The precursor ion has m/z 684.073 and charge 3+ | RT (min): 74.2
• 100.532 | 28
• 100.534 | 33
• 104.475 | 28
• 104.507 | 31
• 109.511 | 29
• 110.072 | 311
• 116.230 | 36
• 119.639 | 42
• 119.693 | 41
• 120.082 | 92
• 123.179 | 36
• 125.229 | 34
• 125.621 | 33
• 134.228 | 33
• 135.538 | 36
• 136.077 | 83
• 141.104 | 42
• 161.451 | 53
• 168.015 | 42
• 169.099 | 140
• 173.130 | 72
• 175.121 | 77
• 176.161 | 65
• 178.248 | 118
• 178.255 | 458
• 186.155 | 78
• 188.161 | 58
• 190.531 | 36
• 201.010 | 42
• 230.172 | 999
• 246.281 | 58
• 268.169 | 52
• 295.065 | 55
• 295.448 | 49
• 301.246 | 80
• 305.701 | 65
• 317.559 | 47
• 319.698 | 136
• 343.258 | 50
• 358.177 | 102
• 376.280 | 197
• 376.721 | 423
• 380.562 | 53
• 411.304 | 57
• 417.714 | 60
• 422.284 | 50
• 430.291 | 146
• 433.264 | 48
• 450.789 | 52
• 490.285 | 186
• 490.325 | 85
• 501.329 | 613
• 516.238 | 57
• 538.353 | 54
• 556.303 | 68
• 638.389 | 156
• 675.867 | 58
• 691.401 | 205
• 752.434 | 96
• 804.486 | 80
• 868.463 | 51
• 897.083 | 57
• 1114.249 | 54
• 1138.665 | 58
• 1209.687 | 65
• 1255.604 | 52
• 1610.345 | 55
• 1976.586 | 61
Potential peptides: {"[+229.1629]-SLAHNINPAVISNNK[+229.1629]": "99%"}
Mods: a TMT 6/10/11-plex tag on the N-terminus and a TMT 6/10/11-plex tag on K15
Intensity explained: 53%
Bond coverage: 10 of 14
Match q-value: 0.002
Taxon: Desulfitobacterium hafniense
Annotated peaks: 376.280 is y1+ +K[+229.1629] | 490.325 is y2+ +N | 691.401 is y4+ +SN | 804.486 is y5+ +I | 430.291 is b2+ +[+229.1629]-SL | 501.329 is b3+ +A | 638.389 is b4+ +H | 319.698 is b4++ | 752.434 is b5+ +N | 376.721 is b5++ | 433.264 is b6++ +I | 490.285 is b7++ +N | 268.169 is internal PAV | 110.072 is immonium H | 230.172 is cleaved tag

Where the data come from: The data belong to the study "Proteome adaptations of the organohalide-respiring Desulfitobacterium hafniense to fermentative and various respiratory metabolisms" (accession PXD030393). Organism(s): Desulfitobacterium hafniense DCB-2. Recorded for this sample: strain: DCB-2; material: cells; extract: OFF-Gel peptide fraction; fraction: 12. The digesting enzyme was trypsin. How were the spectra acquired? On Orbitrap Fusion Lumos, using HCD.